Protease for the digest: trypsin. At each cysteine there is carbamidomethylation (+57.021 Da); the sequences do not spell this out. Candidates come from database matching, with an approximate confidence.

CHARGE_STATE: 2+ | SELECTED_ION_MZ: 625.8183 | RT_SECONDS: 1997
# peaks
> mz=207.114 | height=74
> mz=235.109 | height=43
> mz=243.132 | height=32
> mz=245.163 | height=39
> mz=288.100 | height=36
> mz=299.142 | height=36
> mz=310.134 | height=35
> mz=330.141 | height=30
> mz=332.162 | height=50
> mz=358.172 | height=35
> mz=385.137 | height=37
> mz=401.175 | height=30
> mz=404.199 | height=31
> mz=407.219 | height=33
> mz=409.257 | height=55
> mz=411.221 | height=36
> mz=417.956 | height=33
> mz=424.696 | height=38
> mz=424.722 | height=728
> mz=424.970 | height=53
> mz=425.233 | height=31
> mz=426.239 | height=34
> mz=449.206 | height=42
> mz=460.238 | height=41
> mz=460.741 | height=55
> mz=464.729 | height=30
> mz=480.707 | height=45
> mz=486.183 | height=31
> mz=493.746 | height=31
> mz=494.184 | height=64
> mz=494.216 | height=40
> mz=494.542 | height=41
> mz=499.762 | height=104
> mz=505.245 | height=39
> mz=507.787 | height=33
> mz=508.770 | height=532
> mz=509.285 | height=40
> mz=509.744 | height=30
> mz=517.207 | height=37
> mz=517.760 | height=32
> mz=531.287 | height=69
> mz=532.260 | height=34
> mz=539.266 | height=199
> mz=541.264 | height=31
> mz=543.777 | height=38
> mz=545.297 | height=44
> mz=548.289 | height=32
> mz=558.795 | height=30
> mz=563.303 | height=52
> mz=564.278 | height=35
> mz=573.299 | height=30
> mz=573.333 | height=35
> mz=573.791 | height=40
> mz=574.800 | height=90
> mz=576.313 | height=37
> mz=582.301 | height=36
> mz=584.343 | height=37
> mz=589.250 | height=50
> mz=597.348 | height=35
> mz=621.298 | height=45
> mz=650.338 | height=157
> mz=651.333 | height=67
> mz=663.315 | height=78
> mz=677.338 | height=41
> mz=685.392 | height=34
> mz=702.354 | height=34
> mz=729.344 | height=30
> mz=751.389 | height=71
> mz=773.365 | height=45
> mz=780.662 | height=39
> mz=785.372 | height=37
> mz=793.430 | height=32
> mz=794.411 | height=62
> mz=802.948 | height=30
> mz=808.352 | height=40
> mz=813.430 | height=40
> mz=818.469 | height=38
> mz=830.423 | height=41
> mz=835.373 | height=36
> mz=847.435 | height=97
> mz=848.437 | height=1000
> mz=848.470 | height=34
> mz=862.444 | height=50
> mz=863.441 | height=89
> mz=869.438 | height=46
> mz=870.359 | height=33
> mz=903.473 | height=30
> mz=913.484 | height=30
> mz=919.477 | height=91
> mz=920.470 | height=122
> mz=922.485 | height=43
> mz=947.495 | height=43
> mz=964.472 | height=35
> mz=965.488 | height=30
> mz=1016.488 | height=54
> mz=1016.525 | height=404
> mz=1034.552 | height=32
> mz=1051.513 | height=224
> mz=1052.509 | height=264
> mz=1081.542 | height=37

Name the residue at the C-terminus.
Lysine, symbol K.

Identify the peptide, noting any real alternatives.
SFPAPTSSSELK
P(correct): 0.99
Other candidates: none

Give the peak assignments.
{"a2": 207.114, "b2": 235.109, "b3": 332.162, "y8(2+)": 424.722, "y9(2+)": 460.238, "y10-H2O(2+)": 499.762, "y10(2+)": 508.770, "int PAPTSS": 541.264, "y5-H2O": 545.297, "y5": 563.303, "y11-H2O(2+)": 573.299, "y11-NH3(2+)": 573.791, "y11(2+)": 582.301, "int PTSSSE": 589.250, "y6": 650.338, "y7": 751.389, "y8-H2O": 830.423, "y8": 848.437, "y9": 919.477, "y10": 1016.525}

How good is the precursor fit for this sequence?
The calculated m/z comes out at 625.8168, for an error of +2.4 ppm.